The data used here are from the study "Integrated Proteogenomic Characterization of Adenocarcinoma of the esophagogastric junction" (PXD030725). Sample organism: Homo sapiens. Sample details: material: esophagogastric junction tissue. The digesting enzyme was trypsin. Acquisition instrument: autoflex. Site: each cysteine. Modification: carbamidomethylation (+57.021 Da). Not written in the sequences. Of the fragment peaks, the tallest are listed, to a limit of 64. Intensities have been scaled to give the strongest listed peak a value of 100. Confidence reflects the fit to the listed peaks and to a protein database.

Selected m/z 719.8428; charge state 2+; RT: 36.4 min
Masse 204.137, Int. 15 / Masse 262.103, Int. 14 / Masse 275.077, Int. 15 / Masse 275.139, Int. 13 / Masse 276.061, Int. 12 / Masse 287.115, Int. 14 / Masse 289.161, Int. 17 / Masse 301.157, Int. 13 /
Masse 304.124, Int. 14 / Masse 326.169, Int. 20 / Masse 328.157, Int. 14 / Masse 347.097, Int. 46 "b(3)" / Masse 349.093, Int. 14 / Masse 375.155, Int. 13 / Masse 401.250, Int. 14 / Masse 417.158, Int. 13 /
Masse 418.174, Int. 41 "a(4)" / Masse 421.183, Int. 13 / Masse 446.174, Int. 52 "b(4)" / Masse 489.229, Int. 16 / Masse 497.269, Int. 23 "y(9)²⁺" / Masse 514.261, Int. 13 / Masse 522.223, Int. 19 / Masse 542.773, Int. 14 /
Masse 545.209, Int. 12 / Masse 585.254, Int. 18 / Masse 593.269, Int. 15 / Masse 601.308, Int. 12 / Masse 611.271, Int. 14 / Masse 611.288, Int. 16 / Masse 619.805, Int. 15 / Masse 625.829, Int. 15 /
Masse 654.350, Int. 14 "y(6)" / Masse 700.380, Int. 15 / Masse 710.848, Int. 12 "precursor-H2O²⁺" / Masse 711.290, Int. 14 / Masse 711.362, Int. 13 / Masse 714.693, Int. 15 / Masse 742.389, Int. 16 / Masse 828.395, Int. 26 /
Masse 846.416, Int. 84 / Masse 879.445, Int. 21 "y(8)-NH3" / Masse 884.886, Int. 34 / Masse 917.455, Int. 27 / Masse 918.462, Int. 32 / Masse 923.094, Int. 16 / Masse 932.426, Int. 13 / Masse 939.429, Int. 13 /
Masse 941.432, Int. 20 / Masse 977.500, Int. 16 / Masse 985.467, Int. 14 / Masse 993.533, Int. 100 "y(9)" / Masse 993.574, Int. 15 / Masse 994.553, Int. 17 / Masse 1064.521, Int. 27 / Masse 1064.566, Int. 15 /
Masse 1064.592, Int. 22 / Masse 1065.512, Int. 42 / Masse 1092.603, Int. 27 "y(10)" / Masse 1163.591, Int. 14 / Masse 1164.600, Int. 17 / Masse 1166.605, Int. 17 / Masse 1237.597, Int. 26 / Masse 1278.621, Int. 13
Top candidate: ACDVPIEEGPVPR
Reliability: probable, 85%
Could also be: something else, outside chance, 15%
Modifications: only the fixed ones | Molecular formula: C61H99N17O21S | Theoretical neutral mass: 1437.6922 Da | Share of listed intensity explained: 25% | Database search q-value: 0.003 | Species: Homo sapiens | Measured neutral mass: 1437.671 Da | Order not shown by the fragments: A1-D3, P5-E7, E8-R13